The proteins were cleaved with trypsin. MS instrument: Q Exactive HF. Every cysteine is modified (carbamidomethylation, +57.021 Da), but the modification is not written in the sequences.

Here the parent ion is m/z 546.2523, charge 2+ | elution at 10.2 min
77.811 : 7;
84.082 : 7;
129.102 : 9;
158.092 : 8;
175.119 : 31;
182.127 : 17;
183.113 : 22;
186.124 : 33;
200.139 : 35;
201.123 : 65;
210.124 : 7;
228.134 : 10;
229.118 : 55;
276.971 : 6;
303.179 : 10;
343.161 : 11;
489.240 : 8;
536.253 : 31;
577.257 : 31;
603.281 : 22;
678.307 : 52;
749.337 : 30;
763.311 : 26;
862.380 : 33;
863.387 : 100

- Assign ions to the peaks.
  {"y1+ +R": 175.119, "y5+": 577.257, "y6+ +T": 678.307, "y7+ +A": 749.337, "y8+ +N": 863.387, "b2+ +VE": 229.118, "b3+ +N": 343.161, "y1-NH3+": 158.092, "a2+": 201.123}

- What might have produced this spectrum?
  1) VENATSEADR (prob. 99%)
Another precursor seems to contribute: QVVCNGEQR/2 at m/z 545.26, with b2+ 228.134, y2+ 303.179, y4+ 489.240, y5+ 603.281, y6+ 763.311, y7+ 862.380